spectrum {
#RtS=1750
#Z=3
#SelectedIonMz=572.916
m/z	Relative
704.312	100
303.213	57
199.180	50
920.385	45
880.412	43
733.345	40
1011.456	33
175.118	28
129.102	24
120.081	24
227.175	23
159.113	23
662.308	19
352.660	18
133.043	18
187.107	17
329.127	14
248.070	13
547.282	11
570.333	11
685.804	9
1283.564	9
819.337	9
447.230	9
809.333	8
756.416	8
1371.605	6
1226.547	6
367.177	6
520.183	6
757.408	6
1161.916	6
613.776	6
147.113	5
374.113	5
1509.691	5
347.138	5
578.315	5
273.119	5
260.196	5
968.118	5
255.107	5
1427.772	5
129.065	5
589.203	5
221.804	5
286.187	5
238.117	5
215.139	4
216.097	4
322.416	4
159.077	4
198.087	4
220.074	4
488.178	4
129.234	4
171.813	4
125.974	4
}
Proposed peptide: VSC[Carbamidomethyl]SGSQMFADEDKR, 99%
PTMs: carbamidomethylation on C3 | Molecular formula: C68H109N21O27S2 | Share of listed intensity explained: 51% | Protein: Desmoplakin b (LOC115591463, A0A671W225) | Organism: Sparus aurata | Measured neutral mass: 1715.726 Da | Residues the ladder does not order: S6-Q7, E12-D13
Annotation: 120.081 -> imm(F) | 133.043 -> imm(C(cam)) | 159.113 -> a2 | 175.118 -> y1 | 187.107 -> b2 | 198.087 -> internal SQ-H2O | 216.097 -> internal SQ | 220.074 -> internal SC[Carbamidomethyl]-CO | 248.070 -> internal SC[Carbamidomethyl] | 255.107 -> internal GSQ-H2O | 273.119 -> internal GSQ | 286.187 -> y2-NH3 | 303.213 -> y2 | 329.127 -> b3-H2O | 347.138 -> b3 | 367.177 -> y6++ | 547.282 -> y4 | 613.776 -> y10++ | 662.308 -> y5 | 685.804 -> y12++ | 733.345 -> y6 | 809.333 -> y14++ | 880.412 -> y7 | 1011.456 -> y8 | 1226.547 -> y10 | 1283.564 -> y11

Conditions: The sample analysed here came from Sparus aurata. Experimental condition: material: skin mucus; treatment: hypoxia. Proteolysis was carried out with trypsin. Data acquired on Q Exactive.